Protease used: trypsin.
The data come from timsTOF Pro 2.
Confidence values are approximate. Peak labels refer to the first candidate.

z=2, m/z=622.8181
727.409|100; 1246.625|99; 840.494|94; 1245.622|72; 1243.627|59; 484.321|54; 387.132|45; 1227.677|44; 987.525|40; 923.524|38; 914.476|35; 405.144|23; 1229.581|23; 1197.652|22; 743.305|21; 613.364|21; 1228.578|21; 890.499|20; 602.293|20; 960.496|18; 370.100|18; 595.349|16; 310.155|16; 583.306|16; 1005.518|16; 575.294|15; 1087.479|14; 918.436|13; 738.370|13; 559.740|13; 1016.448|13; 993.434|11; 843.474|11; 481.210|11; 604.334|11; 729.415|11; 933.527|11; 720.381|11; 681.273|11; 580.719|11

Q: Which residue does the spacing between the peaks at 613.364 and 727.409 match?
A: A difference of 114.045 is observed; it matches asparagine (N), residue mass 114.043.

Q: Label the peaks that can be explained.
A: b3-18 387.132, b3 405.144, y4 484.321, y5-18 595.349, y5 613.364, y6 727.409, b6-18 743.305, y7 840.494, y8-64 923.524, y8 987.525

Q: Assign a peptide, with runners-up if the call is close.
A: EQM(ox)LNEPLVR
Conf.: 99%

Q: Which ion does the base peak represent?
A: Identity of m/z 727.409: y6 - the last 6 residues (NEPLVR), charge 1+.

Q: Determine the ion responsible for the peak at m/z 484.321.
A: You are looking at y4 at m/z 484.321, which corresponds to the last 4 residues (PLVR), charge 1+.

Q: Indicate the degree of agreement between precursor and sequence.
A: The calculated m/z is 622.8188, so the error is -1.1 ppm.